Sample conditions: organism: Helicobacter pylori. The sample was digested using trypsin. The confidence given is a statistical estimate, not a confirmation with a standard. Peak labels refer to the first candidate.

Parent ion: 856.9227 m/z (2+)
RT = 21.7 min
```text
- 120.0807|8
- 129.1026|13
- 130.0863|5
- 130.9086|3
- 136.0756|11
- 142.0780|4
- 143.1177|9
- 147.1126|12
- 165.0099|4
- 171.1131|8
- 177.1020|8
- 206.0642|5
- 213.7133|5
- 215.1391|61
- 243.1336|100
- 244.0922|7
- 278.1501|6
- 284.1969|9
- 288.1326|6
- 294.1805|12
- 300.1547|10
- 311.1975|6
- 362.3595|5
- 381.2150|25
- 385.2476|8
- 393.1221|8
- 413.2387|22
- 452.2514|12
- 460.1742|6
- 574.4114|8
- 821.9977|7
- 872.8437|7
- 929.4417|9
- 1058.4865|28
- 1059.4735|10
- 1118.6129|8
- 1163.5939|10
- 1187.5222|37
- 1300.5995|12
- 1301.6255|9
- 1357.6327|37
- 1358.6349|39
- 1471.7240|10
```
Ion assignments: y1 +K = 147.1126 | y2 +F = 294.1805 | y3 +S = 381.2150 | y4 +A = 452.2514 | y8 = 929.4417 | y9 +E = 1058.4865 | y10 +E = 1187.5222 | y11 +L = 1300.5995 | y12 +G = 1357.6327 | b2 +IE = 243.1336 | b4 +IG = 413.2387 | y1-H2O = 129.1026 | y1-NH3 = 130.0863 | a2 = 215.1391 | a4 = 385.2476 | int. IG-CO = 143.1177 | int. IG = 171.1131 | int. IGL = 284.1969 | int. EIG = 300.1547 | int. EDNT = 460.1742 | Imm-F = 120.0807 | y9+i = 1059.4735 | y12+i = 1358.6349
Best match: IEIGLEEDNTFASFK
Confidence in the match: 99%
Formula: C77H117N17O27
Theoretical neutral mass: 1711.8305 Da
Matched intensity: 78%
Bonds covered: 10 of 14
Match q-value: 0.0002
Observed mass: 1711.831 Da
Residues the ladder does not order: I1-E2, D8-F11